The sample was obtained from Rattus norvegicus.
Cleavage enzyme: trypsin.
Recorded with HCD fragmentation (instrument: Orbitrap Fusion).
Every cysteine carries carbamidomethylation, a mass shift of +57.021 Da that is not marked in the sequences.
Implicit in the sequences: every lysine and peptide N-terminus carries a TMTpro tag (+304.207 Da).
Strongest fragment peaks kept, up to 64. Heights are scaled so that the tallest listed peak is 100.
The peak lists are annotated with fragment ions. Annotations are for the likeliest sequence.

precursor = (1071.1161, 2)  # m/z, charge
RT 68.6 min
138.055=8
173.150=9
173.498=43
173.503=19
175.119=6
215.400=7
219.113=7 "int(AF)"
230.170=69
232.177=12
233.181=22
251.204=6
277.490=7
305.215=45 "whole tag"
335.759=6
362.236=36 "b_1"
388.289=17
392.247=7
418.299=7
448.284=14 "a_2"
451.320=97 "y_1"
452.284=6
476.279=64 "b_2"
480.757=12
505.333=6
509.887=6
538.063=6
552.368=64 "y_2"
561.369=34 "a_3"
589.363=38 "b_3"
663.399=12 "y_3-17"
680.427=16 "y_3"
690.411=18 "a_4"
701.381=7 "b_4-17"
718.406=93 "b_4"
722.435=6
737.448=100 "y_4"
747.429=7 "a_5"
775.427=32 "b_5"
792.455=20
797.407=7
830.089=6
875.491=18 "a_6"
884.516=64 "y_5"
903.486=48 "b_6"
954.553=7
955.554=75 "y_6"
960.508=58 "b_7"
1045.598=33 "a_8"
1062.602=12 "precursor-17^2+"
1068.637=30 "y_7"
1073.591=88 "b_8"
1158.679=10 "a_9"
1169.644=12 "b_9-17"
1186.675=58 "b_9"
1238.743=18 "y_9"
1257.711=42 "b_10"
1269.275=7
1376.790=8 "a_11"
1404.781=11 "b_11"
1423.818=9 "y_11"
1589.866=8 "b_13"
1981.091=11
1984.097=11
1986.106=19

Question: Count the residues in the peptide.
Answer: Length: 15 residues.

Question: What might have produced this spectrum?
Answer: GNLEGQGLIAFGQTK
Reliability: 0.99

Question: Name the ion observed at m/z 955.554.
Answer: m/z 955.554 = y_6; the last 6 residues (AFGQTK), charge 1+.

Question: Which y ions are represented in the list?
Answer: y1, y2, y3, y4, y5, y6, y7, y9 and y11.

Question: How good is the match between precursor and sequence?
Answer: With a calculated m/z of 1071.1142, the error comes to +1.8 ppm.